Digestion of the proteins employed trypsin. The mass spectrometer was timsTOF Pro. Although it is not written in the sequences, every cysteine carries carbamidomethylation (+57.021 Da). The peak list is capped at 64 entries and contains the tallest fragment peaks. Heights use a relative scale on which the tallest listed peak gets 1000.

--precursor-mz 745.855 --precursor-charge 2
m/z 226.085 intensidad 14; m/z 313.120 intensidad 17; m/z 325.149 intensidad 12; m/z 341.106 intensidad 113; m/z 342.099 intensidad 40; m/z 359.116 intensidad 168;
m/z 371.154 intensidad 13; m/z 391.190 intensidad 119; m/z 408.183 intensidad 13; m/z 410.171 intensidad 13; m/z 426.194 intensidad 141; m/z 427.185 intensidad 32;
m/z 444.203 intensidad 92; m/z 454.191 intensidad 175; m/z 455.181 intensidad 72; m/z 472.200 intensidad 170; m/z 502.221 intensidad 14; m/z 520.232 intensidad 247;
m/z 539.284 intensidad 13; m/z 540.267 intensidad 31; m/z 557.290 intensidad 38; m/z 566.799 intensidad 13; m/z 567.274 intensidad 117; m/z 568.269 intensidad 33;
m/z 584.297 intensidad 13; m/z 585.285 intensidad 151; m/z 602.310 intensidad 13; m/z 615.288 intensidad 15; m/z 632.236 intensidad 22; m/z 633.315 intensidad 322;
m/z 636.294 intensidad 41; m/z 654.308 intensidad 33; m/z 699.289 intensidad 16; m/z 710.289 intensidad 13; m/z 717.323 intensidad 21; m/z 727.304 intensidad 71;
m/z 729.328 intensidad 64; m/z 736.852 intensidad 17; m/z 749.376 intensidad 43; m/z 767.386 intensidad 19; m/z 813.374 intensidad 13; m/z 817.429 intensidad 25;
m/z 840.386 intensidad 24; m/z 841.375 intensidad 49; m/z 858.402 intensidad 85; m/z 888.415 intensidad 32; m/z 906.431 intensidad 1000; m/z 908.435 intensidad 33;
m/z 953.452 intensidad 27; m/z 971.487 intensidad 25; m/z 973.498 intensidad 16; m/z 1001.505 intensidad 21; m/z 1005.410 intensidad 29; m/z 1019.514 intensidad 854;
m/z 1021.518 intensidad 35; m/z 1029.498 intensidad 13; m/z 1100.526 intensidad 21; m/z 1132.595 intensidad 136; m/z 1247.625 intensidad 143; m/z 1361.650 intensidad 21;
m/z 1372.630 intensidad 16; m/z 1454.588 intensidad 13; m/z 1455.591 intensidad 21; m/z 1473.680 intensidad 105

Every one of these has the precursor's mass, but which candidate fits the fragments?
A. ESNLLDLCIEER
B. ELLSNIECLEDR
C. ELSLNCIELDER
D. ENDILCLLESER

Option D: ENDILCLLESER.

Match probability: 99%
Peak identities: 906.43 (y7+) | 1019.51 (y8+) | 633.32 (y5+) | 520.23 (y4+) | 454.19 (b4-H2O+) | 472.20 (b4+) | 359.12 (b3+) | 585.29 (b5+) | 1247.63 (y10+) | 1132.60 (y9+) | 391.19 (y3+) | 567.27 (b5-H2O+) | 341.11 (b3-H2O+) | 444.20 (a4+) | 858.40 (b7+) | 455.18 (b4-NH3+) | 727.30 (b6-H2O+) | 841.38 (b7-NH3+) | 557.29 (a5+) | 888.42 (y7-H2O+) | 953.45 (b8-H2O+) | 971.49 (b8+) | 840.39 (b7-H2O+) | 1361.65 (y11+) | 1001.51 (y8-H2O+) | 1100.53 (b9+) | 736.85 (precursor-H2O++) | 502.22 (y4-H2O+) | 226.09 (b2-H2O+) | 566.80 (y9++)